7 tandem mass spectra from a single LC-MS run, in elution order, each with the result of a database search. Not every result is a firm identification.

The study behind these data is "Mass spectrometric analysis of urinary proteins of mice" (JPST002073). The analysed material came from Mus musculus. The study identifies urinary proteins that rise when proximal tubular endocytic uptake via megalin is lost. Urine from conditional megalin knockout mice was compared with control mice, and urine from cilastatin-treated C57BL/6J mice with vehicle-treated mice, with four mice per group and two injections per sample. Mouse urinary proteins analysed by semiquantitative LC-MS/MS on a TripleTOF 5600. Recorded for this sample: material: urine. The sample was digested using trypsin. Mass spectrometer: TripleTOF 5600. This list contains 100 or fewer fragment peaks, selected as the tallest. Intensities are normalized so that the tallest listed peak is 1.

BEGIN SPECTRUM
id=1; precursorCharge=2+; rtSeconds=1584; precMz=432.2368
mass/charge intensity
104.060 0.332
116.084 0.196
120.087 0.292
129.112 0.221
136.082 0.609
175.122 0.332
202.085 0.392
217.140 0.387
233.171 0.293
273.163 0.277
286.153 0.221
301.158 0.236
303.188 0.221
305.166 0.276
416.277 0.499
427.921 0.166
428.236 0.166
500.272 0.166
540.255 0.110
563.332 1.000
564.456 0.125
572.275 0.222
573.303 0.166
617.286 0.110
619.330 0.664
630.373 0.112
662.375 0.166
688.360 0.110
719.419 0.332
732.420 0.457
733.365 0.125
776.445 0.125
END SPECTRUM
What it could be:
#1 SGGVFIAGR 0.85
#2 other 0.15
PTMs: none
Mass error: -8.2 ppm
Observed mass: 862.459 Da
Matched peaks: 563.33 is y5 | 202.09 is b3 | 175.12 is y1 | 719.42 is y7 | 286.15 is y3-NH3 | 776.45 is y8

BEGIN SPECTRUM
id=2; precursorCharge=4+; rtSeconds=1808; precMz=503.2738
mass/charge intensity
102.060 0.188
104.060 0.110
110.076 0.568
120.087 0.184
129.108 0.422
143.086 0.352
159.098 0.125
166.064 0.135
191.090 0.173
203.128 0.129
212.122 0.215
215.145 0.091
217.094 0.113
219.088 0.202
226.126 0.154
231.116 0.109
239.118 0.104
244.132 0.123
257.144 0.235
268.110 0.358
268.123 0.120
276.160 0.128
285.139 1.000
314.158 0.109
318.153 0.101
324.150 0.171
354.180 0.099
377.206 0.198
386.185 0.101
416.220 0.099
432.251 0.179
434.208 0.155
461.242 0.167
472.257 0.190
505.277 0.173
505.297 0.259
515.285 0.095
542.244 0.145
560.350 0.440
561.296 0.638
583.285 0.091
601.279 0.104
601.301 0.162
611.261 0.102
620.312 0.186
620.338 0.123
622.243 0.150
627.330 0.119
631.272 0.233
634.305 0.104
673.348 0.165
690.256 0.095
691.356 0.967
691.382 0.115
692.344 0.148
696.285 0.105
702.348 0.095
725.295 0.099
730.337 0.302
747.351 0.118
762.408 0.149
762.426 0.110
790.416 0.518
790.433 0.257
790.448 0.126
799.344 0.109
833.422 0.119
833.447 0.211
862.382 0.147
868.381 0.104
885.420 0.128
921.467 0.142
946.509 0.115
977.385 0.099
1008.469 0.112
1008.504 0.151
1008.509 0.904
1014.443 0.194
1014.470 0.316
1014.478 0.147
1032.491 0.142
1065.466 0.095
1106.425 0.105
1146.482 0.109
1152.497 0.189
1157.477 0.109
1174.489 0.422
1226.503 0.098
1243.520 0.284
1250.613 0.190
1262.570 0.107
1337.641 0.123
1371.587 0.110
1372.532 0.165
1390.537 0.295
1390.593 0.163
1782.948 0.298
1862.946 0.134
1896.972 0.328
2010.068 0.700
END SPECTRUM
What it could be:
#1 INGEWHTIILASDKREK 0.90
PTMs: none
Mass error: -1.7 ppm
Observed mass: 2009.066 Da
Matched peaks: 2010.07 is precursor | 560.35 is y4 | 1896.97 is y16 | 1782.95 is y15 | 790.43 is y13-NH3++ | 833.45 is y7 | 432.25 is y3 | 762.41 is y6
Probably mixed in: FHTVRDEEC[+57.0215]SELSMVADKTEK, 5+, precursor 503.04. Ions: 505.30 is y4 | 885.42 is b7 | 921.47 is y8 | 1008.50 is y9 | 1174.49 is b9

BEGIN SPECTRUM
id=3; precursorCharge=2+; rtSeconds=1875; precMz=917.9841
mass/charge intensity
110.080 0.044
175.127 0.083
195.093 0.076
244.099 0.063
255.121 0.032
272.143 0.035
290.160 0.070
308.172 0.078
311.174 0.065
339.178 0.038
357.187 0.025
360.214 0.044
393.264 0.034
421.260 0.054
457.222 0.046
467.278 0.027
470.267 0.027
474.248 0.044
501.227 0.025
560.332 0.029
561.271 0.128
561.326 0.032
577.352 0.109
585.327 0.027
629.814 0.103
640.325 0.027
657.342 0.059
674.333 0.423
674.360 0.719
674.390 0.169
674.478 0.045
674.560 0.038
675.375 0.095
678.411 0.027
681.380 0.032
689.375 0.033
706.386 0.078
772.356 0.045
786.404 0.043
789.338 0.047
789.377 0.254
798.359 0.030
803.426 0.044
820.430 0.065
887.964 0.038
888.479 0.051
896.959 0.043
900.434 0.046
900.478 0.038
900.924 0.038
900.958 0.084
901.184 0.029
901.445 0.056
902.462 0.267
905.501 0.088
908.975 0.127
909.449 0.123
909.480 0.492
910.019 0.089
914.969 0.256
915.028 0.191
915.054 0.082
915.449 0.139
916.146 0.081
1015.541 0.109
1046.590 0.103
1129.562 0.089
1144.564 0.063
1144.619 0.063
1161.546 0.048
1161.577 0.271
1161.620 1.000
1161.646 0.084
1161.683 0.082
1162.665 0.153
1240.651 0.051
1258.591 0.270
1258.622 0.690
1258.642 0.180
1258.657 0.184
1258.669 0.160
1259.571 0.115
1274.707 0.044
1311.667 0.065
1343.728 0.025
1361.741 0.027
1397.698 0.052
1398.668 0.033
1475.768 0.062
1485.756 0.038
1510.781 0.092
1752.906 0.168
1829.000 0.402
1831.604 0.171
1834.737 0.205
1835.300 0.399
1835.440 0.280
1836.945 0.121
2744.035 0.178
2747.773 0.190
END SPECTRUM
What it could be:
#1 HGILRENIIDLSNANR 0.99
PTMs: none
Mass error: -14.9 ppm
Observed mass: 1833.954 Da
Matched peaks: 674.36 is y6 | 909.48 is precursor-NH3++ | 902.46 is y8 | 789.38 is y7 | 1258.64 is y11 | 561.27 is y5 | 908.98 is precursor-H2O++ | 577.35 is b5 | 1015.54 is y9 | 629.81 is y11++ | 1046.59 is b9 | 1510.78 is y13-NH3 | 1161.65 is b10 | 706.39 is b6 | 308.17 is b3 | 290.16 is b3-H2O | 820.43 is b7 | 1144.62 is b10-NH3 | 1475.77 is b13 | 657.34 is y6-NH3 | 421.26 is b4 | 1397.70 is y12-NH3 | 1240.65 is y11-H2O | 457.22 is y4-NH3 | 772.36 is y7-NH3 | 803.43 is b7-NH3 | 1274.71 is b11 | 474.25 is y4 | 689.38 is b6-NH3 | 681.38 is b12++ | 560.33 is b5-NH3 | 1361.74 is b12 | 1343.73 is b12-H2O

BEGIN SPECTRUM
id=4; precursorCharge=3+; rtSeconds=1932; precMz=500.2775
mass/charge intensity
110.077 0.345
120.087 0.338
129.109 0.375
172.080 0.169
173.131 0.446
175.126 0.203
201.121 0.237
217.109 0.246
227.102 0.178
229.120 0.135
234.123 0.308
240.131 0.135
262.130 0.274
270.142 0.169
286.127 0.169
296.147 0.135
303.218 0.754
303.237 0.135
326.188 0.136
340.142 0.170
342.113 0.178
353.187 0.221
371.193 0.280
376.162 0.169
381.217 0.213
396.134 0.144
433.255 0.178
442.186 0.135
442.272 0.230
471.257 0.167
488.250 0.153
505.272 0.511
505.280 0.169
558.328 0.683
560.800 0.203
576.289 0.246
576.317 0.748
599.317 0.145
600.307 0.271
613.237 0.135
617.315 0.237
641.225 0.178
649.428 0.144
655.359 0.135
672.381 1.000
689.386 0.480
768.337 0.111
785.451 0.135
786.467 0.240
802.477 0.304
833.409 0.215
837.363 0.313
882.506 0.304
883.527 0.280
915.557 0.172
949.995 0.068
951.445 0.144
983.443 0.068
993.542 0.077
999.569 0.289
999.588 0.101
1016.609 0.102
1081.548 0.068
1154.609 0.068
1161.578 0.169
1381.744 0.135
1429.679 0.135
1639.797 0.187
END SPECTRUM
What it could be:
#1 TVTSVEPLNGNLVR 0.90
PTMs: none
Mass error: -3.0 ppm
Observed mass: 1497.811 Da
Matched peaks: 672.38 is y6 | 558.33 is y5 | 173.13 is a2 | 882.51 is y8 | 371.19 is b4-H2O | 201.12 is b2 | 617.32 is b6 | 433.26 is y8-NH3++ | 599.32 is y11++ | 655.36 is y6-NH3 | 785.45 is y7 | 993.54 is y9-H2O

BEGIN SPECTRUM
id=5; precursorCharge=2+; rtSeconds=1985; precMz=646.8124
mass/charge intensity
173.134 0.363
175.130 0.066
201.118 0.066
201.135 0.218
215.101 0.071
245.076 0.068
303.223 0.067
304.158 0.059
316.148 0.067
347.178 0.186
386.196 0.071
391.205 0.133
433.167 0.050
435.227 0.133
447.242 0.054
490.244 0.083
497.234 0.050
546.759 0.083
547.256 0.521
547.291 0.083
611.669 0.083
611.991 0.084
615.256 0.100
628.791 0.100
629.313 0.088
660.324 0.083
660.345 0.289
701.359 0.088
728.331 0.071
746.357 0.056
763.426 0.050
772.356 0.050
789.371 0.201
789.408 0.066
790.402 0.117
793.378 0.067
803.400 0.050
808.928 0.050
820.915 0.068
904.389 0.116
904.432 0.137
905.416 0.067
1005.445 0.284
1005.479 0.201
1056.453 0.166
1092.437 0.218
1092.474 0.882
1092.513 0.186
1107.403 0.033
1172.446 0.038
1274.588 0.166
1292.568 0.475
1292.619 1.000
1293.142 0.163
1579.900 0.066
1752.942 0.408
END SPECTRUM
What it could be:
#1 SLSTDELGWER 0.99
PTMs: none
Mass error: +4.5 ppm
Observed mass: 1291.610 Da
Matched peaks: 1292.62 is precursor | 547.26 is y4 | 660.35 is y5 | 1005.48 is y8 | 1092.51 is y9 | 904.43 is y7 | 615.26 is b6-H2O | 490.24 is y3 | 546.76 is y9++ | 386.20 is y6-H2O++ | 789.41 is y6 | 304.16 is y2 | 746.36 is b7 | 772.36 is y6-NH3

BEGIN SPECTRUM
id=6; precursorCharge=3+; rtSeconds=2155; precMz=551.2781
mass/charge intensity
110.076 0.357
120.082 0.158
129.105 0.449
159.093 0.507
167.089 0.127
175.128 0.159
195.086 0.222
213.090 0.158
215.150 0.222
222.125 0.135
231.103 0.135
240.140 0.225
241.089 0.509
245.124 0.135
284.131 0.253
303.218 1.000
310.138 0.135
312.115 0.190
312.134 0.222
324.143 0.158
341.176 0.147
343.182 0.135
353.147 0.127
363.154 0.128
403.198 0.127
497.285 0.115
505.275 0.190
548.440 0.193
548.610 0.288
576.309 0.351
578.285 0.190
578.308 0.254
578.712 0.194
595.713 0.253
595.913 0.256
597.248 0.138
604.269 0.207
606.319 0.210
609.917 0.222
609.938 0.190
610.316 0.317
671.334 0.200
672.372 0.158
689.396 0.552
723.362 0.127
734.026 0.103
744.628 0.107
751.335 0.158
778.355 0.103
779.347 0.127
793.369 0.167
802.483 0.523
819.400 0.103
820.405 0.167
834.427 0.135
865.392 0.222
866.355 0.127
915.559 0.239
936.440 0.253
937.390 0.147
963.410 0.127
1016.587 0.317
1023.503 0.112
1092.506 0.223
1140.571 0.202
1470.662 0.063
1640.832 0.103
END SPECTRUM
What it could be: unidentified
Observed mass: 1650.812 Da

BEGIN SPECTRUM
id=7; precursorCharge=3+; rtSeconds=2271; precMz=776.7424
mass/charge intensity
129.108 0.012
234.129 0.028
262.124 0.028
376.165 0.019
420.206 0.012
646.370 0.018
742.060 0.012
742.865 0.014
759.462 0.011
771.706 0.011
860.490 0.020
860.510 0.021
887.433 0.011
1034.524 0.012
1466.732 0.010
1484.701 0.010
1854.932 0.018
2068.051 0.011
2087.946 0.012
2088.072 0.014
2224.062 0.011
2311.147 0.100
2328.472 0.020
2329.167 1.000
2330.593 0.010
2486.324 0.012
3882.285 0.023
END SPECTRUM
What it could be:
#1 NFNVEKINGEWHTIILASDK 0.75
#2 NFNVQKINGEWHTIILASDK via the M+1 peak 0.05
#3 NFNVKKINGEWHTIILASDK via the M+1 peak 0.05
The evidence is split between these peptides.
Observed mass: 2327.205 Da
Matched peaks (top candidate): 860.51 is y8 | 376.17 is b3 | 646.37 is y6 | 420.21 is y4 | 759.46 is y7 | 1466.73 is y13-NH3